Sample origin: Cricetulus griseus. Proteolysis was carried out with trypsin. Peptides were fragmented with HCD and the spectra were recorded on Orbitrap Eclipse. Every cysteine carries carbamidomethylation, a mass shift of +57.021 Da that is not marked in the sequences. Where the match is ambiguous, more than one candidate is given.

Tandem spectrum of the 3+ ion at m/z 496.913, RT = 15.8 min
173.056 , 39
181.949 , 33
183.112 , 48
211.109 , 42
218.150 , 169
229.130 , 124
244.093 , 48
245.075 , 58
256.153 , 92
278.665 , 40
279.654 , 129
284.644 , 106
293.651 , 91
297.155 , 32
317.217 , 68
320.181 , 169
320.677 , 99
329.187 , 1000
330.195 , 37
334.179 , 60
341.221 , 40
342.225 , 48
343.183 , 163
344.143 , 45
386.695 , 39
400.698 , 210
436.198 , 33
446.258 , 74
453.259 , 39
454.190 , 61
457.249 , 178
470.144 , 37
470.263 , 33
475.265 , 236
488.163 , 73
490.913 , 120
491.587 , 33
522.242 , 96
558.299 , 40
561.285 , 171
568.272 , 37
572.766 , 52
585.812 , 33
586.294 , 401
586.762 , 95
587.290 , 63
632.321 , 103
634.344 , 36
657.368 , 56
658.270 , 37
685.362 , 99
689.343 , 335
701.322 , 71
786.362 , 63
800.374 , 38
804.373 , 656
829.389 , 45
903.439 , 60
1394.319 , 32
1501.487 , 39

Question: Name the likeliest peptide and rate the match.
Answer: RKGDEVDGADEVAK
Match confidence: high, 99%

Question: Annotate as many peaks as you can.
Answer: {"int. GD": 173.06, "y2": 218.15, "b4^2+": 229.13, "int. DGA": 244.09, "int. DE": 245.08, "b5-H2O^2+": 284.64, "b5^2+": 293.65, "y3": 317.22, "b6-H2O^2+": 334.18, "b3": 342.23, "b6^2+": 343.18, "int. DEV": 344.14, "b7^2+": 400.70, "y4": 446.26, "b4": 457.25, "precursor-H2O^3+": 490.91, "b10^2+": 522.24, "a5": 558.30, "y5": 561.29, "b5": 586.29, "b11^2+": 586.76, "y6": 632.32, "a6": 657.37, "b6": 685.36, "y7": 689.34, "y8-H2O": 786.36, "y8": 804.37, "y9": 903.44}

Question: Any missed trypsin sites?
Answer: 2 missed, following R1 and K2.

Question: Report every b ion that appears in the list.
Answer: b3, b4, b5, b6, b7, b10 and b11.